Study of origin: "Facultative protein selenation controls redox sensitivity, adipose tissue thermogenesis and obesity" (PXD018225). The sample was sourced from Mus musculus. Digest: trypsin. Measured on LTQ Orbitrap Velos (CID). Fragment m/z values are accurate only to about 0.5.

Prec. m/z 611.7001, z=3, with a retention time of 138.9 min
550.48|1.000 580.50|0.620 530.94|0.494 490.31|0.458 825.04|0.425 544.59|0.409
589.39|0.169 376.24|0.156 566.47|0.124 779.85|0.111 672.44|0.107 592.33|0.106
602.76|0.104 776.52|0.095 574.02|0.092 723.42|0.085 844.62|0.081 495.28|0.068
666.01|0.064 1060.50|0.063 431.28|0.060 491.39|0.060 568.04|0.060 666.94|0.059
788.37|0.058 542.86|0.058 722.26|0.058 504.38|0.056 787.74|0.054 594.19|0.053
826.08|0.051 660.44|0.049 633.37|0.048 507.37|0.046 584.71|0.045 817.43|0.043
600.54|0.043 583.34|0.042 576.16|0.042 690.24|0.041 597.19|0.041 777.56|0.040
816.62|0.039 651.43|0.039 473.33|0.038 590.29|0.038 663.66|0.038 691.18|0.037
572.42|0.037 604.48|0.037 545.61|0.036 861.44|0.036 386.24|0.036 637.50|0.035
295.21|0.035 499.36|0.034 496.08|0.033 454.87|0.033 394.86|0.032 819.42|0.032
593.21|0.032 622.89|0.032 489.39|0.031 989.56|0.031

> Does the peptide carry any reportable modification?
Yes, modified as follows: acetylation on the N-terminus and a TMT 6/10/11-plex tag on K15.

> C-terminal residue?
Lysine, K.

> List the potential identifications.
(+42.01)-AAPPQLQALLQAVNK(+229.16)
ID confidence: near certain

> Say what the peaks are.
490.31 y2, 825.04 y13++, 589.39 y3, 376.24 y1, 672.44 b13++, 592.33 a6, 776.52 y12++, 491.39 y2 iso1, 788.37 y5, 660.44 y4, 507.37 b5, 590.29 y3 iso1, 819.42 b8

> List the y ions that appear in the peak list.
y1, y2, y3, y4, y5, y12 and y13.